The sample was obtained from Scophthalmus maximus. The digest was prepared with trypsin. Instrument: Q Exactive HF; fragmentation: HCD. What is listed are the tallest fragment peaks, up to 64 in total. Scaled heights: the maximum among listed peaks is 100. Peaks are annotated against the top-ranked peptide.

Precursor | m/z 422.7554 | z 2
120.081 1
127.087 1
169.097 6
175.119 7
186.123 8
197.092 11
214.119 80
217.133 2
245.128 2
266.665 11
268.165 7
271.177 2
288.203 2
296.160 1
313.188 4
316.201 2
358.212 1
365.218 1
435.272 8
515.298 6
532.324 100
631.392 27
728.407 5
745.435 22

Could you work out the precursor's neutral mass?
Take the m/z, subtract 1.00728, multiply what remains by 2, and you get 843.496 Da.

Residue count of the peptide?
7 residues in total.

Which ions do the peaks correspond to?
- y1, 175.119
- y2, 288.203
- y3, 435.272
- y4, 532.324
- y4++, 266.665
- y5, 631.392
- y5++, 316.201
- y6, 745.435
- b2, 214.119
- b3, 313.188
- y2-NH3, 271.177
- y4-NH3, 515.298
- y6-NH3, 728.407
- b2-NH3, 197.092
- b3-NH3, 296.160
- a2, 186.123
- internal PF-CO, 217.133
- internal PF, 245.128
- internal PFL, 358.212
- immonium F, 120.081

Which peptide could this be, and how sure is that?
1. VNVPFLR (99%)

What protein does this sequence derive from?
Bile salt export pump (LOC118310594, A0A2U9AV86), residues 1183 to 1189; it is shared, with other genes numbering 5.

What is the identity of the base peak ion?
Ion: y4. m/z: 532.324. Corresponds to the last 4 residues (PFLR), charge 1+.

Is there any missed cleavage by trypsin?
None present.

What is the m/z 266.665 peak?
m/z 266.665 is assigned as y4++, that is, the last 4 residues (PFLR), charge 2+.